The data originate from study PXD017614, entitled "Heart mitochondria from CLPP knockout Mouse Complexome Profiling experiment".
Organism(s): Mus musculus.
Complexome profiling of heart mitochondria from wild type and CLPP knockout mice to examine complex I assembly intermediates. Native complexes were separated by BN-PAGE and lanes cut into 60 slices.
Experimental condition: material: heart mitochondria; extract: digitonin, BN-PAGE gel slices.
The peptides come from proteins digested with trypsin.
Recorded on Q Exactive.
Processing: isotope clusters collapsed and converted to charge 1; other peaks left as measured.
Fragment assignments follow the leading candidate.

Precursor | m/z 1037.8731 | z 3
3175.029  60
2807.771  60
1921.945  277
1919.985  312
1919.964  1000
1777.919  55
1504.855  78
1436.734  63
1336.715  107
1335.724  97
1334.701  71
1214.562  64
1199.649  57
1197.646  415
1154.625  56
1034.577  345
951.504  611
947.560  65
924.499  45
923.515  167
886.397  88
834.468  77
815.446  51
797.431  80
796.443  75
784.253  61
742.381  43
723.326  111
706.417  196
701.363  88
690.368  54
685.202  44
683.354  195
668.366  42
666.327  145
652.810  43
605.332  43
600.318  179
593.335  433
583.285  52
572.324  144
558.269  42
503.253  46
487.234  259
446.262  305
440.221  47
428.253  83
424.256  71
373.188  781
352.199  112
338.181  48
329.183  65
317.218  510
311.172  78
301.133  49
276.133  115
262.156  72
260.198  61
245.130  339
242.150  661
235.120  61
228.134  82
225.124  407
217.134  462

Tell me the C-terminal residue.
Lysine, written K.

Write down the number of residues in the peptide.
Residues: 27.

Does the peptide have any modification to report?
Yes. Modification list: carbamidomethylation on C13.

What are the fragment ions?
260.198  y2
317.218  y3
446.262  y4
593.335  y5
706.417  y6
834.468  y7
947.560  y8
1034.577  y9
1197.646  y10
1334.701  y11
796.443  y14 2+
1919.964  y17
242.150  b2
1777.919  b16
428.253  y4-H2O
225.124  b2-NH3
924.499  b8-H2O
217.134  int. PF-CO
228.134  int. NL
235.120  int. HP
245.130  int. PF
276.133  int. FQ
301.133  int. HY
311.172  int. NLT-H2O
329.183  int. NLT
352.199  int. TLH
373.188  int. QPF
487.234  int. PFQN
600.318  int. PFQNL
701.363  int. PFQNLT

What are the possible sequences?
IQPFQNLTLHPAC[Carbamidomethyl]SGLHYSLQLFEGLK
Match probability: 0.98